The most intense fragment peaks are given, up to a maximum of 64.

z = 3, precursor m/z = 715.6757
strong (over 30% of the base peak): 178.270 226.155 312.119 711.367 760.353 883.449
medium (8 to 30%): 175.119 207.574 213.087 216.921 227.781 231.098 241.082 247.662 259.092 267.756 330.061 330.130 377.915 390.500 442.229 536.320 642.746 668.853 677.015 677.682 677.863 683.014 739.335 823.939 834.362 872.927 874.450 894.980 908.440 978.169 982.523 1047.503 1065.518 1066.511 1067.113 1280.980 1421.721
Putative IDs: unassigned
Neutral mass: 2144.005 Da

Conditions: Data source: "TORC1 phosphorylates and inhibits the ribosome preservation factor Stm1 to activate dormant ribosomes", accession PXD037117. Species in the dataset: Saccharomyces cerevisiae and Homo sapiens. Sample details: extract: phosphopeptides (Fe(III)-IMAC enrichment). The measurements were made on Orbitrap Fusion Lumos.